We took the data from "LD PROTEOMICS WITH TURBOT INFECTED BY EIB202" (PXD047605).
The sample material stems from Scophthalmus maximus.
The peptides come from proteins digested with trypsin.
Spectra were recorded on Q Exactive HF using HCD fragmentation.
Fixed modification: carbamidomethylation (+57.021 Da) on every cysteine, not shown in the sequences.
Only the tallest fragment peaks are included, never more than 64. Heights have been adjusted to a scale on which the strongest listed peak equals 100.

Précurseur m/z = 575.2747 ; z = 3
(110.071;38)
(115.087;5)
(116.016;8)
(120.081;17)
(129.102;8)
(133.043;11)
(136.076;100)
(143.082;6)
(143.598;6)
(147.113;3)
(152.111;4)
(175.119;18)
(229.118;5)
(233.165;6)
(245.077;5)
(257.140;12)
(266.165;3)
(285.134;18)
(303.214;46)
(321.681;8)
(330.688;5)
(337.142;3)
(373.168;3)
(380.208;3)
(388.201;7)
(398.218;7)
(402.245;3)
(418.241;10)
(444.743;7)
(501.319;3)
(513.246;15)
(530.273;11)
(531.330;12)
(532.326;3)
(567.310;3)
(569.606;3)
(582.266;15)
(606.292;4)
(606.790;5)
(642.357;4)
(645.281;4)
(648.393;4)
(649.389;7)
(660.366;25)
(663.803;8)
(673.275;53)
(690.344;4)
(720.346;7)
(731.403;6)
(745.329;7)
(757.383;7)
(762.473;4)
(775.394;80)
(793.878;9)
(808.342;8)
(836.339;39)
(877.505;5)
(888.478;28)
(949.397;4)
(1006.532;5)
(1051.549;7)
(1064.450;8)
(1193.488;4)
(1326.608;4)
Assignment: HFIDCYLDELDKR 99%
Bond coverage: 12 of 12
Protein's organism: Scophthalmus maximus
Measured neutral mass: 1722.802 Da
Order not fixed by the main ion series: none
Peak annotations: 110.071 [imm(H)] | 120.081 [imm(F)] | 133.043 [imm(C(cam))] | 136.076 [imm(Y)] | 143.598 [y2-NH3^2] | 152.111 [y2^2] | 175.119 [y1] | 229.118 [internal ID] | 245.077 [internal DE] | 257.140 [a2] | 266.165 [y4^2] | 285.134 [b2] | 303.214 [y2] | 321.681 [y5-H2O^2] | 330.688 [y5^2] | 337.142 [b5^2] | 380.208 [b3-H2O] | 388.201 [y6^2] | 398.218 [b3] | 418.241 [y3] | 444.743 [y7^2] | 513.246 [b4] | 531.330 [y4] | 606.292 [y9^2] | 606.790 [y9^2+i] | 642.357 [y5-H2O] | 645.281 [a5] | 660.366 [y5] | 663.803 [y10^2] | 673.275 [b5] | 720.346 [y11^2] | 757.383 [y6-H2O] | 775.394 [y6] | 793.878 [y12^2] | 808.342 [a6] | 836.339 [b6] | 888.478 [y7] | 1051.549 [y8] | 1064.450 [b8] | 1193.488 [b9] | 1326.608 [y10]